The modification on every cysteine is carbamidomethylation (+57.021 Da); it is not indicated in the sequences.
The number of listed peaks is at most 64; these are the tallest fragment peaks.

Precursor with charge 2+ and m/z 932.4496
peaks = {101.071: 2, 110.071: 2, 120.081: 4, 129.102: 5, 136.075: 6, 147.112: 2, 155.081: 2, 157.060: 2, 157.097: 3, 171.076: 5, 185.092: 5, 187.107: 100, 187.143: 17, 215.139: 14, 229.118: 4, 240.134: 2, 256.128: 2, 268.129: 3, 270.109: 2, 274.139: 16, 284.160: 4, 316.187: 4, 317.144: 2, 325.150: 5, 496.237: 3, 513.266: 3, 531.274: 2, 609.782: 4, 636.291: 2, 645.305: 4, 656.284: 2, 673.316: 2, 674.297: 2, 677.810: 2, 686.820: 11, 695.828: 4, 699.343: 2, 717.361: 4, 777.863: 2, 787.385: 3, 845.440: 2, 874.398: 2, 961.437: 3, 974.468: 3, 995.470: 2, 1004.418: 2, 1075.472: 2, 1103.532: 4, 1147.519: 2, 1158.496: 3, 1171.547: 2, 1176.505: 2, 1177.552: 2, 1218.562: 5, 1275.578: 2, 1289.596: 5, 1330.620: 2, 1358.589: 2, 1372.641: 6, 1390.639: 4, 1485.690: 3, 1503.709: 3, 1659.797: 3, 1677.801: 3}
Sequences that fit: {"TITSQWKEEDATLSSPA": 0.99}
Modified residues: none; Monoisotopic mass: 1862.8898 Da; Mass error: -2.8 ppm; Explained intensity: 72%; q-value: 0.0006; Order not shown by the fragments: T1-I2, S4-Q5, P16-A17
Peak identities:
- 187.107: y2
- 274.139: y3
- 215.139: b2
- 316.187: b3
- 531.274: b5
- 717.361: b6
- 845.440: b7
- 1103.532: b9
- 1218.562: b10
- 609.782: b10 2+
- 1289.596: b11
- 645.305: b11 2+
- 1390.639: b12
- 695.828: b12 2+
- 1503.709: b13
- 1677.801: b15
- 256.128: y3-H2O
- 513.266: b5-H2O
- 699.343: b6-H2O
- 636.291: b11-H2O 2+
- 1372.641: b12-H2O
- 686.820: b12-H2O 2+
- 787.385: b14-NH3 2+
- 1659.797: b15-H2O
- 187.143: a2
- 157.097: int(SP-CO)
- 185.092: int(SP)
- 317.144: int(TSQ)
- 101.071: imm Q

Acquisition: In terms of species, the sample is from Homo sapiens. Experimental condition: material: brain; extract: sarkosyl-insoluble fraction; method: label-free LC-MS/MS, Q Exactive Plus. The protein sample was treated with trypsin for digestion. The technique used to fragment the peptides was HCD.